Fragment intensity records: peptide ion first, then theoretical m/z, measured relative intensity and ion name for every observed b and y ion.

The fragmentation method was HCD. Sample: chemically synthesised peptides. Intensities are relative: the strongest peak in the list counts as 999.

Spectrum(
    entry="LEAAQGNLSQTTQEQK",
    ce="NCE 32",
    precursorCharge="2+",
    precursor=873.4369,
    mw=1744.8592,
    x=np.array([147.113, 243.134, 275.171, 314.171, 385.208, 404.214, 513.267, 532.273, 633.320, 681.336, 684.331, 734.368, 752.374, 797.415, 862.427, 949.458, 1062.543, 1176.585, 1233.607, 1361.666, 1432.703, 1503.740]),
    RelativeIntensity=np.array([189, 945, 222, 870, 277, 163, 110, 219, 391, 49, 76, 505, 52, 43, 266, 999, 347, 265, 907, 213, 101, 110]),
    ion=["y1", "b2", "y2", "b3", "b4", "y3", "b5", "y4", "y5", "y12^2", "b7", "y6", "y14^2", "b8", "y7", "y8", "y9", "y10", "y11", "y12", "y13", "y14"]
)

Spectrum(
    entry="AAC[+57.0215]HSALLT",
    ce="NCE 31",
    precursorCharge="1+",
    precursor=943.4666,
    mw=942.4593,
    x=np.array([303.112, 440.171, 527.203, 598.240, 641.362, 711.324, 801.392, 824.408]),
    RelativeIntensity=np.array([92, 341, 580, 890, 117, 999, 26, 339]),
    ion=["b3", "b4", "b5", "b6", "y6", "b7", "y7", "b8"]
)

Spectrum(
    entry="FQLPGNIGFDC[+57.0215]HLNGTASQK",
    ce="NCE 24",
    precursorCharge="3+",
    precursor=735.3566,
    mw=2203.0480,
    x=np.array([147.113, 275.171, 276.134, 362.203, 389.218, 433.241, 534.288, 558.267, 591.310, 615.780, 689.314, 705.353, 717.825, 774.367, 818.437, 831.389, 835.891, 859.899, 908.426, 955.496, 964.968, 1028.997, 1115.526, 1230.553, 1377.622, 1434.643]),
    RelativeIntensity=np.array([8, 7, 564, 8, 185, 5, 3, 14, 5, 17, 8, 16, 50, 13, 8, 16, 8, 36, 999, 4, 267, 3, 13, 9, 7, 14]),
    ion=["y1", "y2", "b2", "y3", "b3", "y4", "y5", "y10^2", "y6", "y11^2", "y12^2", "y7", "y13^2", "y14^2", "y8", "y15^2", "b15^2", "y16^2", "y17^2", "y9", "y18^2", "y19^2", "y10", "y11", "y12", "y13"]
)

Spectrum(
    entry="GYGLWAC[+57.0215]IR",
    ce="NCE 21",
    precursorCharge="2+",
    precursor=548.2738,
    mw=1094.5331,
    x=np.array([175.119, 221.092, 278.114, 288.203, 353.179, 391.198, 409.721, 438.231, 448.234, 519.271, 519.763, 577.277, 648.314, 705.350, 808.345, 818.434, 875.456, 921.429]),
    RelativeIntensity=np.array([42, 121, 298, 26, 70, 222, 54, 75, 125, 406, 19, 149, 47, 999, 12, 59, 355, 21]),
    ion=["y1", "b2", "b3", "y2", "y5^2", "b4", "y6^2", "y7^2", "y3", "y4", "y8^2", "b5", "b6", "y5", "b7", "y6", "y7", "b8"]
)

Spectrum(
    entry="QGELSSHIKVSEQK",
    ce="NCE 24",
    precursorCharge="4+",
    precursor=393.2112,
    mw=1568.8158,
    x=np.array([147.113, 275.171, 323.522, 352.533, 381.544, 416.250, 419.238, 475.244, 481.260, 484.780, 491.246, 528.296, 540.296, 571.812, 590.314, 628.354, 718.409, 831.493]),
    RelativeIntensity=np.array([84, 72, 102, 147, 999, 94, 307, 128, 21, 181, 164, 257, 29, 657, 104, 307, 55, 18]),
    ion=["y1", "y2", "y8^3", "y9^3", "y10^3", "y7^2", "y11^3", "b13^3", "y13^3", "y8^2", "y4", "y9^2", "b10^2", "y10^2", "y5", "y11^2", "y6", "y7"]
)

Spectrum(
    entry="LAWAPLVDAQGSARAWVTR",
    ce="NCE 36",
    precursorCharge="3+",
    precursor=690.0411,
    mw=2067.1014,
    x=np.array([175.119, 185.128, 371.208, 442.245, 561.314, 601.823, 659.337, 708.871, 765.413, 813.939, 849.458, 942.497, 978.016]),
    RelativeIntensity=np.array([212, 112, 127, 78, 24, 496, 140, 260, 165, 999, 235, 100, 33]),
    ion=["y1", "b2", "b3", "b4", "y4", "y11^2", "y12^2", "y13^2", "y14^2", "y15^2", "y16^2", "y17^2", "y18^2"]
)

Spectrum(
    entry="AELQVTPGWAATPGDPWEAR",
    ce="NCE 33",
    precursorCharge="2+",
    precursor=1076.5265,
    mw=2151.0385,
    x=np.array([175.119, 201.087, 246.156, 314.171, 375.199, 442.230, 541.298, 642.346, 658.331, 739.398, 755.857, 773.358, 796.420, 806.381, 830.379, 927.432, 982.499, 1028.480, 1099.517, 1170.554, 1356.633, 1413.655, 1510.707, 1611.755]),
    RelativeIntensity=np.array([40, 144, 60, 98, 21, 76, 67, 69, 999, 7, 24, 11, 7, 9, 10, 294, 26, 94, 109, 151, 19, 41, 336, 69]),
    ion=["y1", "b2", "y2", "b3", "y3", "b4", "b5", "b6", "y5", "b7", "y14^2", "y6", "b8", "y15^2", "y7", "y8", "b9", "y9", "y10", "y11", "y12", "y13", "y14", "y15"]
)

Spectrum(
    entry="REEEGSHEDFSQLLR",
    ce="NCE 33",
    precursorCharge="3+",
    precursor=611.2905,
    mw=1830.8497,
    x=np.array([175.119, 286.151, 288.203, 401.287, 413.178, 415.194, 477.699, 529.346, 535.213, 544.236, 572.791, 601.258, 608.747, 616.378, 644.818, 652.263, 688.290, 709.339, 716.292, 763.446, 772.834, 773.860, 825.349, 829.376, 838.382, 878.473, 954.391, 1007.516, 1069.418, 1144.575]),
    RelativeIntensity=np.array([299, 32, 73, 108, 516, 91, 369, 155, 888, 141, 198, 194, 129, 463, 40, 99, 999, 14, 114, 572, 40, 8, 126, 20, 21, 813, 19, 650, 25, 19]),
    ion=["y1", "b2", "y2", "y3", "b7^2", "b3", "b8^2", "y4", "b9^2", "b4", "y9^2", "b5", "b10^2", "y5", "y11^2", "b11^2", "b6", "y12^2", "b12^2", "y6", "b13^2", "y13^2", "b7", "b14^2", "y14^2", "y7", "b8", "y8", "b9", "y9"]
)

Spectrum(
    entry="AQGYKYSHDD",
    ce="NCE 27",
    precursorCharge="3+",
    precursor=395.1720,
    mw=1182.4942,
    x=np.array([134.045, 200.103, 249.072, 382.664, 386.131, 464.196, 473.163, 492.707, 636.226, 764.321]),
    RelativeIntensity=np.array([349, 194, 290, 266, 302, 208, 274, 999, 510, 259]),
    ion=["y1", "b2", "y2", "y6^2", "y3", "y7^2", "y4", "y8^2", "y5", "y6"]
)

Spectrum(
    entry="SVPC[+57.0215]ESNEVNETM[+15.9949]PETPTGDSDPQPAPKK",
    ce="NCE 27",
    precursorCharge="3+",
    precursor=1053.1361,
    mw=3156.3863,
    x=np.array([147.113, 187.108, 284.160, 372.261, 383.235, 443.298, 484.264, 540.350, 570.288, 669.338, 719.862, 765.462, 832.910, 880.489, 903.351, 906.428, 956.951, 967.521, 1002.420, 1021.473, 1078.494, 1082.548, 1128.028, 1139.569, 1192.550, 1240.617, 1245.505, 1249.571, 1293.087, 1337.670, 1357.609, 1437.624, 1486.150, 1664.813]),
    RelativeIntensity=np.array([34, 228, 26, 242, 378, 35, 89, 416, 36, 588, 275, 999, 927, 29, 40, 101, 132, 149, 32, 85, 173, 40, 121, 82, 60, 62, 29, 43, 109, 667, 41, 52, 163, 181]),
    ion=["y1", "b2", "b3", "y3", "y7^2", "y4", "y9^2", "y5", "y11^2", "y13^2", "y14^2", "y7", "y16^2", "y8", "b8", "y17^2", "y18^2", "y9", "b9", "y19^2", "y20^2", "y10", "y21^2", "y11", "y22^2", "y12", "b11", "y23^2", "y24^2", "y13", "y25^2", "y26^2", "y27^2", "y16"]
)

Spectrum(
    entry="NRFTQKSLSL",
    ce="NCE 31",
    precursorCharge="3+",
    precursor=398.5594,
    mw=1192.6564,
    x=np.array([132.102, 219.134, 271.151, 418.220, 431.730, 488.272, 519.267, 647.326, 775.421, 862.453]),
    RelativeIntensity=np.array([999, 336, 287, 204, 192, 122, 246, 647, 136, 124]),
    ion=["y1", "y2", "b2", "b3", "b7^2", "b8^2", "b4", "b5", "b6", "b7"]
)

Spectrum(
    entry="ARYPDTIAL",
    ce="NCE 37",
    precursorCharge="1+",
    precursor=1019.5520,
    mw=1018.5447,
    x=np.array([203.139, 228.146, 391.209, 603.289, 629.350, 704.336, 817.420, 888.457]),
    RelativeIntensity=np.array([42, 575, 182, 999, 69, 81, 33, 45]),
    ion=["y2", "b2", "b3", "b5", "y6", "b6", "b7", "b8"]
)

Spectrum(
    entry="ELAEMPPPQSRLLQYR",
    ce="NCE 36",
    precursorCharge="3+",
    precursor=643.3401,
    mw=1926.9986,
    x=np.array([175.119, 243.134, 314.171, 443.214, 580.830, 629.357, 677.883, 692.409, 743.403, 807.925, 843.443, 1160.653, 1257.706]),
    RelativeIntensity=np.array([88, 104, 70, 31, 102, 300, 999, 13, 289, 168, 270, 11, 11]),
    ion=["y1", "b2", "b3", "b4", "y9^2", "y10^2", "y11^2", "y5", "y12^2", "y13^2", "y14^2", "y9", "y10"]
)